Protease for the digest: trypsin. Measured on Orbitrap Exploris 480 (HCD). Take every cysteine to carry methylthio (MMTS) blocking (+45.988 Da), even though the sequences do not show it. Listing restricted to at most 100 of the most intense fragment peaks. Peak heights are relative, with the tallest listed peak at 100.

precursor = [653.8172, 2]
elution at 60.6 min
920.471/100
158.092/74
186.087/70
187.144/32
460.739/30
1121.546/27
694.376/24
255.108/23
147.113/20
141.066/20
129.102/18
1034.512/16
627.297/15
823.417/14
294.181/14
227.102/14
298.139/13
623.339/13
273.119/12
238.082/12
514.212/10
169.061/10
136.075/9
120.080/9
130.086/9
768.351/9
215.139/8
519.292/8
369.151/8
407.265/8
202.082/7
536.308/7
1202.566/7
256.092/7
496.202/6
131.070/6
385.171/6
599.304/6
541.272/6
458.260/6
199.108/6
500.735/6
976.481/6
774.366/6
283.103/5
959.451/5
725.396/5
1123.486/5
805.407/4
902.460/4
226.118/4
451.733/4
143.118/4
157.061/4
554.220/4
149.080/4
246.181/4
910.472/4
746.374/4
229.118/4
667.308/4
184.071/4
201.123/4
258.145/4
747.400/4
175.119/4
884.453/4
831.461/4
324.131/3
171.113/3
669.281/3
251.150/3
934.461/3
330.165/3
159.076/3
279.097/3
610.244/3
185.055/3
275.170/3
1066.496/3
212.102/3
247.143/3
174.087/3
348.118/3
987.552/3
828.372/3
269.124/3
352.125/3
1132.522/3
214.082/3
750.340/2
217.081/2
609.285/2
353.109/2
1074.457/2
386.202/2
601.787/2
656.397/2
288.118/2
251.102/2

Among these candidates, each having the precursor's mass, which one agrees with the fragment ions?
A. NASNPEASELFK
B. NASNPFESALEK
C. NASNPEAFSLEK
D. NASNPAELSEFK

A, namely NASNPEASELFK. Matched b and y ion counts: 13 for A, 8 for B, 10 for C and 10 for D.

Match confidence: confident, 99%
Labelled peaks:
- y1, 147.113
- y2, 294.181
- y3, 407.265
- y4, 536.308
- y5, 623.339
- y6, 694.376
- y7, 823.417
- y8, 920.471
- y8 2+, 460.739
- y9, 1034.512
- y10, 1121.546
- b2, 186.087
- b3, 273.119
- y1-H2O, 129.102
- y1-NH3, 130.086
- y7-H2O, 805.407
- y8-H2O, 902.460
- y8-H2O 2+, 451.733
- b2-NH3, 169.061
- b3-H2O, 255.108
- b3-NH3, 256.092
- b4-H2O, 369.151
- a2, 158.092
- int. AS-H2O, 141.066
- int. AS, 159.076
- int. SN-CO, 174.087
- int. SN-H2O, 184.071
- int. PE-CO, 199.108
- int. SN, 202.082
- int. NP, 212.102
- int. SE, 217.081
- int. PE, 227.102
- int. EAS, 288.118
- int. PEA, 298.139
- int. SEL, 330.165
- int. PEAS, 385.171
- int. PEASE, 514.212
- int. PEASEL, 627.297
- Imm-F, 120.080
Likely co-fragmented peptide: SDVDHLTPEELAIHEQK, charge 3, m/z 654.32; its peaks: y2 275.170, y4 541.272, b5 554.220, b6 667.308, y6 725.396, b7 768.351, b10 1123.486